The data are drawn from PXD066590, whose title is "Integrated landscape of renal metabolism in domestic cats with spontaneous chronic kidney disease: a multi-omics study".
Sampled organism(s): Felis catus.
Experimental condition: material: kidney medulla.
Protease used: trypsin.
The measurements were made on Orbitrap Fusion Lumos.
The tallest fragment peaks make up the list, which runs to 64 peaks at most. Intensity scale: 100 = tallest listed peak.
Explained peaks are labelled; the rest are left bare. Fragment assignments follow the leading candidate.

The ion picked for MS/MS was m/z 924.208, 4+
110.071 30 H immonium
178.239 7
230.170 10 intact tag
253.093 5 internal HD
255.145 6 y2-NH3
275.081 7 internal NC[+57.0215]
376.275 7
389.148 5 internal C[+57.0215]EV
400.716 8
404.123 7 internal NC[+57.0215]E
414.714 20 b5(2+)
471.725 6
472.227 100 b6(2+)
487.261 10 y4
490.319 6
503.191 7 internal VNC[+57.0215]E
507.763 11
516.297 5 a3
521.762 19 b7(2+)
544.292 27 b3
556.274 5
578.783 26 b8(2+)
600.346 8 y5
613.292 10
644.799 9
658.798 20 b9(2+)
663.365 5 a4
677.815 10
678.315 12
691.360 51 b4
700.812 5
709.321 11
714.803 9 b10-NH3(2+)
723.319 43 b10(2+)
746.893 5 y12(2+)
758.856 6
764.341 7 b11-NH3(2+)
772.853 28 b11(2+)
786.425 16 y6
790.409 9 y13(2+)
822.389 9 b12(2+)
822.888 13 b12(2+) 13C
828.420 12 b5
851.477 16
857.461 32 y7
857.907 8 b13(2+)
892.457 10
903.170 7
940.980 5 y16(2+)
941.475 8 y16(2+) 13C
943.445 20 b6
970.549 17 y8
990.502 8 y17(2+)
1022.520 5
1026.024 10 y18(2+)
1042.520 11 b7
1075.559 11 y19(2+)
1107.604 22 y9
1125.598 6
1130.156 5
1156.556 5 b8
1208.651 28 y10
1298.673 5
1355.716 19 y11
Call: [+229.1629]-ANEFHDVNC[+57.0215]EVVAVSVDSHFTHLAWINTPR
Est. probability: 99%
Runners-up: -
PTMs: a TMT 6/10/11-plex tag on the N-terminus and carbamidomethylation on C9
Molecular formula: C161[13C]4H246N45[15N]O49S
Theoretical neutral mass: 3692.7997 Da
Precursor neutral mass: 3692.803 Da
Residues whose order the peaks leave open: A1-E3, S15-D17, N27-R30